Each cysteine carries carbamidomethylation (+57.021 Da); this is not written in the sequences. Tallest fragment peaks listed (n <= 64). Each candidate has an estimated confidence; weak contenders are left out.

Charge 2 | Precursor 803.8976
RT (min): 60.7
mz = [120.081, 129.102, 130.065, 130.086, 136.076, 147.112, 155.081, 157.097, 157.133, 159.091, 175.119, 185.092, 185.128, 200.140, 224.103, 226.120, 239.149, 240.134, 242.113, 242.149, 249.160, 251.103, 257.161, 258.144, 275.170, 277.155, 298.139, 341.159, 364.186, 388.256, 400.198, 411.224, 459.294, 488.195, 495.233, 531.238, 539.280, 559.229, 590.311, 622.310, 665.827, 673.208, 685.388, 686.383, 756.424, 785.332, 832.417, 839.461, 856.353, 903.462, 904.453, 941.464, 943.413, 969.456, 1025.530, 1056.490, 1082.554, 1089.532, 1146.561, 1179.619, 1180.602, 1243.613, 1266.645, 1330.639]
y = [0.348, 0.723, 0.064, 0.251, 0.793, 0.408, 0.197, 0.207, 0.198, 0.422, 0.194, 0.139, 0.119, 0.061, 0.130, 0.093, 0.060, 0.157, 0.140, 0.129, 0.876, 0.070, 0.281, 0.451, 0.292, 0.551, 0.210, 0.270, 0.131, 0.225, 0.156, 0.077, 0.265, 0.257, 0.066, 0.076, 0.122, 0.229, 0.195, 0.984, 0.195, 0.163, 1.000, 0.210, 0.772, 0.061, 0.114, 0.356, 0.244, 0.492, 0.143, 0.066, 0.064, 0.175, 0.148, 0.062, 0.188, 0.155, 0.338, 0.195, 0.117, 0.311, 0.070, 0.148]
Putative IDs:
1. LYSPGWM[+15.9949]APEALQK (high)
Modifications: oxidation on M7
Molecular formula: C74H111N17O21S
Calculated monoisotopic mass: 1605.7861 Da
Backbone bonds with an ion: 11 of 13
From protein: Protein kinase domain-containing protein (DPMN_108067, A0A9D4K8C6)
Protein positions: 347-360
Protein's organism: Dreissena polymorpha
Neutral mass: 1605.781 Da
Explained peaks: y1 147.112, y2 275.170, y3 388.256, y4 459.294, y6 685.388, y7 756.424, y8 903.462, y9 1089.532, y10 1146.561, y11 1243.613, y11²⁺ 622.310, y12 1330.639, y12²⁺ 665.827, b2 277.155, b3 364.186, y1-H2O 129.102, y1-NH3 130.086, y2-H2O 257.161, y2-NH3 258.144, y8-CH4SO 839.461, y11-CH4SO 1179.619, y11-CH4SO²⁺ 590.311, y12-CH4SO 1266.645, a2 249.160, int(PG) 155.081, int(SP-CO) 157.097, int(AL-CO) 157.133, int(SP) 185.092, int(AL) 185.128, int(SPG-H2O) 224.103, int(SPG) 242.113, int(LQ) 242.149, int(YS) 251.103, int(APE) 298.139, int(PGW) 341.159, int(PEAL) 411.224, int(PGWM[+15.9949]) 488.195, int(PEALQ) 539.280, int(PGWM[+15.9949]A) 559.229, Y immonium 136.076, W immonium 159.091

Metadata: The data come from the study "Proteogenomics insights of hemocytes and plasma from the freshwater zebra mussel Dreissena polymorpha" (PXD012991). Sampled organism(s): Dreissena polymorpha. Protease used: trypsin. Recorded on Q Exactive.